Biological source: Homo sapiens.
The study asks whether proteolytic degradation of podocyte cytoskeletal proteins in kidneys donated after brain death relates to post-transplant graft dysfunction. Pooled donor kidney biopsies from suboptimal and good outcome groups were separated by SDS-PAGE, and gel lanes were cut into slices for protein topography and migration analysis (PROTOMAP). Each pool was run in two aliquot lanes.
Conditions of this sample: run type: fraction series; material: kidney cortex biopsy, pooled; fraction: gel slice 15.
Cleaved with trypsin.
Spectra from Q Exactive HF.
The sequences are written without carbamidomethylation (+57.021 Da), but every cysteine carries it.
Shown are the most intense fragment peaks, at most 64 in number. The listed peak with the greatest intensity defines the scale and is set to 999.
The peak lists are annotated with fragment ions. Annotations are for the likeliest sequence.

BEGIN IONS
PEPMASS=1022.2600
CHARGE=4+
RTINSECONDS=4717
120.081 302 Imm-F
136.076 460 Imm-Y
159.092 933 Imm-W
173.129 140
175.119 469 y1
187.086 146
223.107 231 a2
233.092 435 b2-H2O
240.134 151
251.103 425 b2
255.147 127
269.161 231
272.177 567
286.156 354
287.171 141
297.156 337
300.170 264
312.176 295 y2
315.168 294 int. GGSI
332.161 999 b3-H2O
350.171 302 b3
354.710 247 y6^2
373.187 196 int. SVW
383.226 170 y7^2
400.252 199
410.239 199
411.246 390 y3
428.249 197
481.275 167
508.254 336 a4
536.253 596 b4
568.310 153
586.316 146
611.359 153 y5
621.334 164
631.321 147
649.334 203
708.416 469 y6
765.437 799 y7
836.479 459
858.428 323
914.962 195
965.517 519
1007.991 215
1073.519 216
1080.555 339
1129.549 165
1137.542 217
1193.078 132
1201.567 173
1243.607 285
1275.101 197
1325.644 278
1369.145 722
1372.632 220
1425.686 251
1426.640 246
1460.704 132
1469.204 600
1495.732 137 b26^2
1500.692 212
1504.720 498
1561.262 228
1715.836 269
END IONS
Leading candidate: YSVWVGGSILASLSTFQQMWISKQEYDESGPSIVHR (90%)
Modified residues: none; Molecular formula: C185H277N47O56S; Monoisotopic mass: 4084.9993 Da; Share of listed intensity explained: 44%; Stretches of unproven order: Y1-S2, V5-Y26, D27-S29, S32-I33